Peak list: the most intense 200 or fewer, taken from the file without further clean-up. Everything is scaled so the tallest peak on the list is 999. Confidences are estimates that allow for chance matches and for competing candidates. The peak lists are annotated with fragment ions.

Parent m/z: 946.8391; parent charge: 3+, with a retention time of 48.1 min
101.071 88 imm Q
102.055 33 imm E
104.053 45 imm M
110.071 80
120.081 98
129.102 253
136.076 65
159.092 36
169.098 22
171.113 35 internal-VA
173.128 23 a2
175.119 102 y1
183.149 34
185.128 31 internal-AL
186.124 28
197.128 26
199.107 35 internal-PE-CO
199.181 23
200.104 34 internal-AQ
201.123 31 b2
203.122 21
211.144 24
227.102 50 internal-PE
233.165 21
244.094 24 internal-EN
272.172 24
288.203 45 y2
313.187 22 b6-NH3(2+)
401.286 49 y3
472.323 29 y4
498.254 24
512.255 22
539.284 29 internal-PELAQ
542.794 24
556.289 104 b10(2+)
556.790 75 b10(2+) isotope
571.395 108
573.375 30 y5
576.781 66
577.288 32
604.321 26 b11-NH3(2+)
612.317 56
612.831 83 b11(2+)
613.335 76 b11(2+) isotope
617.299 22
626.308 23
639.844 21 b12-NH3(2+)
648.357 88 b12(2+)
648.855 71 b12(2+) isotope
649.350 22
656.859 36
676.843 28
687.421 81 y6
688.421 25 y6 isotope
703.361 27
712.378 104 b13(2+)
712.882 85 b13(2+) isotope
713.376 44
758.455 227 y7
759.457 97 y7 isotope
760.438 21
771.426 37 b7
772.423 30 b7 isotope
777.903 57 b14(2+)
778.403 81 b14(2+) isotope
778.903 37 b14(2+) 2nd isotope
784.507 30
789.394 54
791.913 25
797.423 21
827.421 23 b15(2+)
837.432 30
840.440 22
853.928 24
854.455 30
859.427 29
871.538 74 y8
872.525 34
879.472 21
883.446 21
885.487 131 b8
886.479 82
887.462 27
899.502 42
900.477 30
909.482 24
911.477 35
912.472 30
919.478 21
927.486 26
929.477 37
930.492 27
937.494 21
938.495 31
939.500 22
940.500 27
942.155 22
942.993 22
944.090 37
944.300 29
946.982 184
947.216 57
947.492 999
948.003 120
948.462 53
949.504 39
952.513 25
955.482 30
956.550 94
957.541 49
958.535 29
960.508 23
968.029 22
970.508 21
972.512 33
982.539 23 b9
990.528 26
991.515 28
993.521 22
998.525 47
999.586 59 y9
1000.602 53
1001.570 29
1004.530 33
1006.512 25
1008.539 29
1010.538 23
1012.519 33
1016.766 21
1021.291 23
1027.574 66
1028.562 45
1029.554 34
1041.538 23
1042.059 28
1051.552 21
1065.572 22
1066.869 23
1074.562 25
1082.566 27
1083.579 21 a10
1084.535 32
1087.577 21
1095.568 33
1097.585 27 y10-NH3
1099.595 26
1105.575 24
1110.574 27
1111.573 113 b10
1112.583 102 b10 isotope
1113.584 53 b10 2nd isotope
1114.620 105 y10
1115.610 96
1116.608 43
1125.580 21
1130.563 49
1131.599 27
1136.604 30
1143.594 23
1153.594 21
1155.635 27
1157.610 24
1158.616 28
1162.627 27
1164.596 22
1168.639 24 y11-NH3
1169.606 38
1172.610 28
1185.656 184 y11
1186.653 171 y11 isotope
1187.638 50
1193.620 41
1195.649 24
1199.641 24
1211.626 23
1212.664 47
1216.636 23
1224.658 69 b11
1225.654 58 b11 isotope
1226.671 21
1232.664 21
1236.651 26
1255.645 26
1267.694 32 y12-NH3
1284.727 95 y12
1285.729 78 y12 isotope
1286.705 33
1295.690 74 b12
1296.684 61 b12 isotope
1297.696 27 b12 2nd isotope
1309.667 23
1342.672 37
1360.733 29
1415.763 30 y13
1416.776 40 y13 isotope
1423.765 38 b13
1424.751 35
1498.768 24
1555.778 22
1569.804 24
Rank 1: LSALRTENPELAQMVADQIANTALLR
Match confidence: 90%
Monoisotopic mass: 2837.5069 Da
Matched intensity: 39%
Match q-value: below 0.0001
From protein: Chaperone protein HtpG (htpG, B2UP42)
Location: 564-589
Species: Akkermansia muciniphila
Precursor neutral mass: 2837.495 Da
Residues whose order the peaks leave open: L1-S2, A3-E7

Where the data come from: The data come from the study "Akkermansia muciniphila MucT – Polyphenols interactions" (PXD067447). Taxonomy: Akkermansia muciniphila ATCC BAA-835. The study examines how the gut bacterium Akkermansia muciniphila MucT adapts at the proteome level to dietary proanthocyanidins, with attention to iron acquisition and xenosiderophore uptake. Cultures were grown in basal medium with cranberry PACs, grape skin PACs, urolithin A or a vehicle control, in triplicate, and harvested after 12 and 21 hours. The sample: strain: MucT (ATCC BAA-835); material: cells; medium: basal medium; treatment: vehicle control; time: 21 h. Protease: trypsin. Mass spectrometer Orbitrap Exploris 480, fragmentation HCD.